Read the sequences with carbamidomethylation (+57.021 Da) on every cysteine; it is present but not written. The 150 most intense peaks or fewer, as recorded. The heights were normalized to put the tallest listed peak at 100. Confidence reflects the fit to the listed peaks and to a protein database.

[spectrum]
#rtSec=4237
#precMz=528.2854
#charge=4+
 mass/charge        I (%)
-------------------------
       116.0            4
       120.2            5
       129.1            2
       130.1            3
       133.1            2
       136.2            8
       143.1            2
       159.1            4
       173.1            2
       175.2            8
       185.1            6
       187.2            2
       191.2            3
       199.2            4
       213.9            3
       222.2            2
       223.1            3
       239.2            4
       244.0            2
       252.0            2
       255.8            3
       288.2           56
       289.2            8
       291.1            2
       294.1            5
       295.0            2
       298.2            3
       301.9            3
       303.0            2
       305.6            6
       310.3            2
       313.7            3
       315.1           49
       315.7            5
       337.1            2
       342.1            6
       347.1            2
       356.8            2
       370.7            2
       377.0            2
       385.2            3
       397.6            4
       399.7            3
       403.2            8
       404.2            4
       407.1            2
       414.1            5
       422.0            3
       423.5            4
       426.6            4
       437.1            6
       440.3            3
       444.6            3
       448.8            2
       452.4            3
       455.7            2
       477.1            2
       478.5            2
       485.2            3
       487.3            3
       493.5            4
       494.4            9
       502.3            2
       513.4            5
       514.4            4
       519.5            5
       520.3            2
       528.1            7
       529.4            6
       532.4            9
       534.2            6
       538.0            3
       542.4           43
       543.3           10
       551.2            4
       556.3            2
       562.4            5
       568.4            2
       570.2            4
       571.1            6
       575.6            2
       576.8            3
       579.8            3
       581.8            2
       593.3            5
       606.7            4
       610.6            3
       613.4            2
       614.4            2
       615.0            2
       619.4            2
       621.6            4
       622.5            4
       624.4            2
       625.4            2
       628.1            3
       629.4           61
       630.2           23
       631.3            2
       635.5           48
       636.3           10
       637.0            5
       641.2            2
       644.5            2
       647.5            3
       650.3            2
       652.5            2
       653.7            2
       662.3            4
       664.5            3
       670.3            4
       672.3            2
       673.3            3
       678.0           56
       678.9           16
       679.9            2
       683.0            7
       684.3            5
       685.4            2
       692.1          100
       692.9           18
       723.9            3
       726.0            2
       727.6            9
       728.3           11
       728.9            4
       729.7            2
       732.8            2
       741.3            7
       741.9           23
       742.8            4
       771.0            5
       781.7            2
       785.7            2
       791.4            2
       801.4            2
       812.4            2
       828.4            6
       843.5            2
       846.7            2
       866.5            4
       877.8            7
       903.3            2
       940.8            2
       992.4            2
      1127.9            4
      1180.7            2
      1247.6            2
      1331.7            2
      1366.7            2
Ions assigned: 175.2 is y1 +R | 288.2 is y2 +I | 403.2 is y3 +D | 532.4 is y4 +E | 629.4 is y5 +P | 315.1 is y5 2+ | 728.3 is y6 +V | 678.0 is y11 2+ | 542.4 is b9 2+ | 635.5 is b10 2+ +W | 692.1 is b11 2+ +L | 385.2 is y3-H2O | 239.2 is b2-NH3 | 159.1 is W immonium | 630.2 is y5 iso1
Call: VRAWLEGRDWLVPEDIR, probability 0.99
Mods: none
Formula: C96H148N28O26
Precursor error: +0.3 ppm
Bond coverage: 9 of 16
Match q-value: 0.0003
Observed mass: 2109.112 Da

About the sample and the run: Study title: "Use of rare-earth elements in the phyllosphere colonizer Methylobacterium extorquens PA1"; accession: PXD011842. Taxon: Methylorubrum extorquens PA1. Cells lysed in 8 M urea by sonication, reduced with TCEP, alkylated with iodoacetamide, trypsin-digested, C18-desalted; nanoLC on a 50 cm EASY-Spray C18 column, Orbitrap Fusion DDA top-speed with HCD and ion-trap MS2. Sample conditions: strain: PA1; material: bacterial cells. The digest was prepared with trypsin. The spectra come from Orbitrap Fusion, and fragmentation was by HCD. Low-resolution MS/MS; allow 0.5 m/z on fragment masses.